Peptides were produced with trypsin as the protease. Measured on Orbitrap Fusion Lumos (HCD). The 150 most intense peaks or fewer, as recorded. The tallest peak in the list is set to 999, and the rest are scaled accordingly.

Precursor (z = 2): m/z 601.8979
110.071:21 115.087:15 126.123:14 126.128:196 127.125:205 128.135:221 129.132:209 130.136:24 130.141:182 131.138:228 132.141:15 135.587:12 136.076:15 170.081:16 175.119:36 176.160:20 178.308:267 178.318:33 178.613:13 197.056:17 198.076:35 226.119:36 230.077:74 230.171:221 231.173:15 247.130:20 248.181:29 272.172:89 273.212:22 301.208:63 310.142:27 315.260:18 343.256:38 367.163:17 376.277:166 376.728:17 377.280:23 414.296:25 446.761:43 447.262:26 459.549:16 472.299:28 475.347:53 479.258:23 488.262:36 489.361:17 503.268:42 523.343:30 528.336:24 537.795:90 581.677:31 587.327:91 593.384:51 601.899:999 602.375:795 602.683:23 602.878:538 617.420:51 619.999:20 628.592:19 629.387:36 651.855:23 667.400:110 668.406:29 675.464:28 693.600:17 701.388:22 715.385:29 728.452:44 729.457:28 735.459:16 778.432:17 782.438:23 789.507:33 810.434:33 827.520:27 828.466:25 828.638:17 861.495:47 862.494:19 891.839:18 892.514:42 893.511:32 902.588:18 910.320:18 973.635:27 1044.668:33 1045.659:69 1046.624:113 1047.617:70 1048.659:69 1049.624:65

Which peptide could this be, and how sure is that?
(tmt)-ALNTVVK(tmt) (prob. 0.99)

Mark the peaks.
y1 376.277, y2 475.347, y4 675.464, y5 789.507, y6 902.588, b1 301.208, b2 414.296, b3 528.336, b4 629.387, b5 728.452, b6 827.520, a1 273.212, precursor-NH3²⁺ 593.384, precursor²⁺ 601.899, cleaved tag 230.171, reporter 126.123, reporter 126.128, reporter 127.125, reporter 128.135, reporter 129.132, reporter 130.136, reporter 130.141, reporter 131.138, reporter iso1 132.141, cleaved tag iso1 231.173, y1 iso1 377.280, b5 iso1 729.457

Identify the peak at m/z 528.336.
The peak at m/z 528.336 is assigned to b3, which represents the first 3 residues (ALN), charge 1+.

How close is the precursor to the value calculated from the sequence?
Computed m/z 601.8973, giving +1.0 ppm error.

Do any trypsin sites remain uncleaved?
None.

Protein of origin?
Protein trichome birefringence-like 10 (TBL10, Q9LDG2), residues 310 to 316 (shared; other genes: 1).